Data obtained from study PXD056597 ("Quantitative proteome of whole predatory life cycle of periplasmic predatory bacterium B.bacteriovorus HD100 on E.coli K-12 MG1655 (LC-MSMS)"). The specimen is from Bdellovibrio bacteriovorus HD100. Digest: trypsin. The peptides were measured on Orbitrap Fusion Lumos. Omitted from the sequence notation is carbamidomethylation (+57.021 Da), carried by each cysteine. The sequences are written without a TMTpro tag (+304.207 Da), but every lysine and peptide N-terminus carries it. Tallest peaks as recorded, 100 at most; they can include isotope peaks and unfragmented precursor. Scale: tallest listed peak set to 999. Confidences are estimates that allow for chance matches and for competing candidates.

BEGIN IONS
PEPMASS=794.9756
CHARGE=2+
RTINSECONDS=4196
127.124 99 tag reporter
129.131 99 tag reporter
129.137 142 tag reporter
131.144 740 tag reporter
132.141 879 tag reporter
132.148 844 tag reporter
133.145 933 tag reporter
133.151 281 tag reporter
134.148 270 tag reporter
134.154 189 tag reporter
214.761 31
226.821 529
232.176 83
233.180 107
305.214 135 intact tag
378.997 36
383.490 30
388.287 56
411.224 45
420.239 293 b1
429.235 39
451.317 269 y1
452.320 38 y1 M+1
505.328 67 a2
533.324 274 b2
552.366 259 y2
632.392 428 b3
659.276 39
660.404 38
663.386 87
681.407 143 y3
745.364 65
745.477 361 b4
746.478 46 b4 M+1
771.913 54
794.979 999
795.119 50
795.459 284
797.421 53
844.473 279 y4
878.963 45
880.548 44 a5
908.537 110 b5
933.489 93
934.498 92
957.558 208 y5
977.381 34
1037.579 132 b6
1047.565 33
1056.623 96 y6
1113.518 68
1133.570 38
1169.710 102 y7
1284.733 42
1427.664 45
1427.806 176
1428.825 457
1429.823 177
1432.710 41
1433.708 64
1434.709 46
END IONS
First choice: DLVLYETK
Certainty: 99%
Modified residues: only the fixed ones
Precursor mass error: -0.2 ppm
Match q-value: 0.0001
Protein match: Uncharacterized protein (Bd2922, Q6MJ61)
Protein positions: 36-43
Species: Bdellovibrio bacteriovorus
Stretches of unproven order: none